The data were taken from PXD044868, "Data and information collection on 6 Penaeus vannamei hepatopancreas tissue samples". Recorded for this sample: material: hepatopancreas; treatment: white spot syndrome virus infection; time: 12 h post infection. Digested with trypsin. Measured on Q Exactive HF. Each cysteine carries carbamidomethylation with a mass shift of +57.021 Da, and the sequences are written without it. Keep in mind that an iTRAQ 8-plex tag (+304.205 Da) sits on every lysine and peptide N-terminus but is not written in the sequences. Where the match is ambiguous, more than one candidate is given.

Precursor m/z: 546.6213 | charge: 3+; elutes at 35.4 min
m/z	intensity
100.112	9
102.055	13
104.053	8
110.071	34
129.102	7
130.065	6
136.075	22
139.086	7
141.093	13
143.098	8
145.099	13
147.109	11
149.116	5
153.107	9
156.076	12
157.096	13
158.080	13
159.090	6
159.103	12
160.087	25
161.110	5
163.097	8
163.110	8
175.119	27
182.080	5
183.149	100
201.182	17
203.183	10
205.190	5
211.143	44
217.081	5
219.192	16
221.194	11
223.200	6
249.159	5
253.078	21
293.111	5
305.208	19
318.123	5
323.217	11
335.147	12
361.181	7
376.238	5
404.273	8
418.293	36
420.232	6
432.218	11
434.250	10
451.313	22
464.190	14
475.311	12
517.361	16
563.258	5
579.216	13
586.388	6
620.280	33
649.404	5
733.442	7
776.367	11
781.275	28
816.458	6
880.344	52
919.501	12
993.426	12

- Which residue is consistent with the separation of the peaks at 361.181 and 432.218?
  They sit 71.037 apart, and that matches alanine (A) (residue mass 71.037).

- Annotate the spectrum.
  175.119 -> y1, 361.181 -> y3, 432.218 -> y4, 563.258 -> y5, 620.280 -> y6, 776.367 -> y8, 418.293 -> b1, 517.361 -> b2, 733.442 -> b4, 919.501 -> b6, 586.388 -> b3-H2O, 102.055 -> E immonium, 104.053 -> M immonium

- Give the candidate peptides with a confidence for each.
  LVSEEGVGMAGER [confident]

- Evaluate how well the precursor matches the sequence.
  The deviation from the calculated m/z of 546.6205 is +1.4 ppm.

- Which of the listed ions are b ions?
  b1, b2, b4 and b6.

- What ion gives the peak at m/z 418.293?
  m/z 418.293 is assigned as b1, that is, the first residue (L), charge 1+.

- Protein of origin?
  Putative cytoplasmic FMR1-interacting protein (C7M84_022327, A0A3R7T0R6), residues 297 to 309.